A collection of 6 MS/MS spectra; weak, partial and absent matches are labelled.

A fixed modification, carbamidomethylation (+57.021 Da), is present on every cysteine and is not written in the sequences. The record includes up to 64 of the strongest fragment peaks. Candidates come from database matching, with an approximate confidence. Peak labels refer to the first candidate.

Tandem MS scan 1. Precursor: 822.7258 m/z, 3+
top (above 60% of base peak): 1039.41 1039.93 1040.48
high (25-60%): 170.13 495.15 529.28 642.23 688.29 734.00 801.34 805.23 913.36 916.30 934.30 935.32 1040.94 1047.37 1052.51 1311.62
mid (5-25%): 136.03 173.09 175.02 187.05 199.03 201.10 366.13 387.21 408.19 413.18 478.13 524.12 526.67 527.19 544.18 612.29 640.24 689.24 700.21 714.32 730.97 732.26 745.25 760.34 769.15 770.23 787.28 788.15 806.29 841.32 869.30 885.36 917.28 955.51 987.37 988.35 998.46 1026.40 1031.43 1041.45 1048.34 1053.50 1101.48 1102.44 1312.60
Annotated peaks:
408.19  y3
495.15  y4
642.23  y5
805.23  y6
366.13  b3
529.28  b4
700.21  b7
787.28  b8
934.30  b9
1047.37  b10
524.12  b10 2+
913.36  b17 2+
478.13  y4-NH3
769.15  b8-H2O
916.30  b9-H2O
136.03  imm(Y)
917.28  b9-H2O iso1
1048.34  b10 iso1
Candidate: VHEYGGGSFLVADDTIYFSNFK (90%)
Intensity explained: 26% | Protein's organism: Trichodesmium erythraeum | Stretches of unproven order: V1-E3, V11-I16, N20-K22

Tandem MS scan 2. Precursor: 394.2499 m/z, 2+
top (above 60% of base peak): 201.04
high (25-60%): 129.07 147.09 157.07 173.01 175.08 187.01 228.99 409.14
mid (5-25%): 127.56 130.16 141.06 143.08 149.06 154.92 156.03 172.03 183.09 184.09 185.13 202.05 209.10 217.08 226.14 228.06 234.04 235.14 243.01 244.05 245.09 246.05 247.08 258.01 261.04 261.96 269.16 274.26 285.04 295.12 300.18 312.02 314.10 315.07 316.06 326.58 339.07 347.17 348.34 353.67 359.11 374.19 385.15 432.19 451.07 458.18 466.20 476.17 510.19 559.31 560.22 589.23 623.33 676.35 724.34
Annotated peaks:
147.09  y1
246.05  y2
359.11  y3
458.18  y4
559.31  y5
228.99  b2
129.07  y1-H2O
228.06  y2-H2O
312.02  b3-H2O
623.33  b6-H2O
201.04  a2
385.15  parent-H2O 2+
Candidate: DLTVIVK (99%)
Intensity explained: 30% | Protein's organism: Trichodesmium erythraeum | Stretches of unproven order: D1-L2

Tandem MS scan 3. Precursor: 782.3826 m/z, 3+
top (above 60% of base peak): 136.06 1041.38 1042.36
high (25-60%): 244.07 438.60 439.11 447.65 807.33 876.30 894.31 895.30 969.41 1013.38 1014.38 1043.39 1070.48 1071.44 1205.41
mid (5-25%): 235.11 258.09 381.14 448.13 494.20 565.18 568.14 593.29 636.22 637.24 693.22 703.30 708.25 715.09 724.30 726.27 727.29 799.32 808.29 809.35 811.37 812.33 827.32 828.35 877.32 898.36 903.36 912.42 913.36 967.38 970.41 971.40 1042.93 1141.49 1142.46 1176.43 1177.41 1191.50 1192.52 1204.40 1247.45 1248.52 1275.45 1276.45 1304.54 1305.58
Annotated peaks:
244.07  y2
381.14  y3
494.20  y4
593.29  y5
724.30  y6
811.37  y7
912.42  y8
969.41  y9
1070.48  y10
1141.49  y11
1304.54  y12
726.27  y13 2+
827.32  y15 2+
565.18  b5
636.22  b6
693.22  b7
807.33  b8
894.31  b9
447.65  b9 2+
1041.38  b10
1204.40  b11
1275.45  b12
876.30  b9-H2O
708.25  b14-H2O 2+
1013.38  a10
136.06  imm(Y)
808.29  b8 iso1
970.41  y9 iso1
1042.36  b10 iso1
1276.45  b12 iso1
Candidate: (pyro)-QRPEAAGNSFYATGTSMVLHPK (99%)
Intensity explained: 59% | Protein's organism: Trichodesmium erythraeum | Stretches of unproven order: Q1-A5, P21-K22

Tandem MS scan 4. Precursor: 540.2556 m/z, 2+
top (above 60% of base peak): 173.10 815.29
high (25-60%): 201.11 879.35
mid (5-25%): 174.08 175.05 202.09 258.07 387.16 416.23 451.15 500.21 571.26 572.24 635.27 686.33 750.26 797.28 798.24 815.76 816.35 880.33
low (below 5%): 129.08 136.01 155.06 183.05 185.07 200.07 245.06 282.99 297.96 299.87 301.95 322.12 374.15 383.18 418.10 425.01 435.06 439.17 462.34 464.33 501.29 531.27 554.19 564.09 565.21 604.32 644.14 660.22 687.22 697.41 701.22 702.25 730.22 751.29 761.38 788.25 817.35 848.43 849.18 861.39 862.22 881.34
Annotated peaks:
175.05  y1
322.12  y2
451.15  y3
635.27  y5
750.26  y6
879.35  y7
201.11  b2
861.39  y7-H2O
183.05  b2-H2O
173.10  a2
751.29  y6 iso1
880.33  y7 iso1
Candidate: TVEDALEM(ox)R (99%)
Intensity explained: 42% | Protein's organism: Trichodesmium erythraeum | Stretches of unproven order: T1-V2, A5-L6

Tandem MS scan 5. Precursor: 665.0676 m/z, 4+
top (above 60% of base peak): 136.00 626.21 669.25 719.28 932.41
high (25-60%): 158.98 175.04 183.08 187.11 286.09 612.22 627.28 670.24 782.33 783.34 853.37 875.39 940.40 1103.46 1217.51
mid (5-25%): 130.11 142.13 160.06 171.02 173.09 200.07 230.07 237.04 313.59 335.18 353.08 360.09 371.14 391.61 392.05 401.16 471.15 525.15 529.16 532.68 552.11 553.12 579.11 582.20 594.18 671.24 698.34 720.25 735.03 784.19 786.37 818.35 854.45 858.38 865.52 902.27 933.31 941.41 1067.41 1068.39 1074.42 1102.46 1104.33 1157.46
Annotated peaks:
175.04  y1
612.22  y5
669.25  y6
335.18  y6 2+
782.33  y7
391.61  y7 2+
853.37  y8
940.40  y9
1103.46  y10
371.14  y3-NH3
594.18  y5-H2O
360.09  b3-H2O
187.11  a2
525.15  b4 or y4
1067.41  y18 2+ or b18 2+
136.00  imm(Y)
670.24  y6 iso1
783.34  y7 iso1
854.45  y8 iso1
941.41  y9 iso1
1104.33  y10 iso1
Candidate: LTYM(ox)MLENHEYIYSAIGSHNVR (55%) / LTYMM(ox)LENHEYIYSAIGSHNVR (35%)
Protein's organism: Trichodesmium erythraeum

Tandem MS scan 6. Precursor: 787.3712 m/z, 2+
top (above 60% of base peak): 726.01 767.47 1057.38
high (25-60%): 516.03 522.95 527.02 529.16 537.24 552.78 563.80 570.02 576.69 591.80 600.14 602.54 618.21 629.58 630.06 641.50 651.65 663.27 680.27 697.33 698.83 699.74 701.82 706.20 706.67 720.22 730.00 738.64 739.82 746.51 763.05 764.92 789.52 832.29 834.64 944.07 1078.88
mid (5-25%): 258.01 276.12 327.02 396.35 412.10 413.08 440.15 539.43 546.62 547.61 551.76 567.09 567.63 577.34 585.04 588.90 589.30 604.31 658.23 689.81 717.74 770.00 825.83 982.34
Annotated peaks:
276.12  y2
618.21  y5
832.29  y7
1057.38  y10
529.16  y10 2+
730.00  y14 2+
258.01  y2-H2O
412.10  b4-H2O
413.08  b4-NH3
Candidate: DGEQSPGATLNIDEK (90%)
Intensity explained: 18% | Protein's organism: Trichodesmium erythraeum | Stretches of unproven order: G2-S5, P6-A8, T9-L10, N11-D13, E14-K15

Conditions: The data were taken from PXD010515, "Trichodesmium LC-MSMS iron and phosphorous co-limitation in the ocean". Source species: Trichodesmium erythraeum IMS101. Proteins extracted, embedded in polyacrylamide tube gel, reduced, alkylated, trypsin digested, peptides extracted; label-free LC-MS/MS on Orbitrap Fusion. Conditions of this sample: strain: IMS101. Proteolysis was carried out with trypsin. Acquired on Orbitrap Fusion. Low-resolution MS/MS; allow 0.5 m/z on fragment masses.